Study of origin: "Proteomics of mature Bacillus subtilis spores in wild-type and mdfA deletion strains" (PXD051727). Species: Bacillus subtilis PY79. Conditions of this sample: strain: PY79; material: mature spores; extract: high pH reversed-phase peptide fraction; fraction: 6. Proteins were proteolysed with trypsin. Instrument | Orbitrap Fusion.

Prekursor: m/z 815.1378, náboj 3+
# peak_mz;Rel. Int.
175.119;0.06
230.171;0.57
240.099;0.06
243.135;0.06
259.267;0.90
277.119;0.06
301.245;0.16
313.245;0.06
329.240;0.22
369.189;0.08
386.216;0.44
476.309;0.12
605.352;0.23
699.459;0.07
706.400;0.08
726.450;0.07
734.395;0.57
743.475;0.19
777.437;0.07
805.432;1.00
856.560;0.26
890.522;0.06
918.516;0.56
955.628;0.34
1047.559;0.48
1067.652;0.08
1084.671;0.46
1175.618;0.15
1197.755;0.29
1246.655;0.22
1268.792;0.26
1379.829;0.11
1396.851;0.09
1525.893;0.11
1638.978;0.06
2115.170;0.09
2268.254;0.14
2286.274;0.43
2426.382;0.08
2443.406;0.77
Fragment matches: y1 +R (175.12); y4 +PGG (386.22); y5 +K[TMT6plex] (743.48); y6 +L (856.56); y7 +V (955.63); y8 +E (1084.67); y9 +I (1197.76); y10 +A (1268.79); y11 +Q (1396.85); y12 +E (1525.89); y13 +L (1638.98); y17 (2115.17); b1 +[TMT6plex]-V (329.24); b2 +F (476.31); b3 +E (605.35); b4 +E (734.40); b5 +A (805.43); b6 +L (918.52); b7 +E (1047.56); b8 +Q (1175.62); b9 +A (1246.66); y4-NH3 (369.19); y5-NH3 (726.45); y8-NH3 (1067.65); y11-NH3 (1379.83); a1 (301.25); a4 (706.40); a5 (777.44); a6 (890.52); parent (2443.41); LE internal (243.14); FE internal (277.12); EVLK[TMT6plex] internal (699.46); intact tag (230.17)
Candidate: [TMT6plex]-VFEEALEQAIEVLK[TMT6plex]PGGR (prob. 99%)
Modifications: a TMT 6/10/11-plex tag on the N-terminus and a TMT 6/10/11-plex tag on K14
Formula: C105[13C]8H185N25[15N]2O32
Precursor error: +1.1 ppm
Backbone bonds with an ion: 15 of 17
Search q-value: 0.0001
Protein: Ribosomal RNA small subunit methyltransferase H (rsmH, Q07876)
Location: 219-236
Species: Bacillus subtilis
Measured neutral mass: 2442.392 Da
Order taken from the database: P15-G17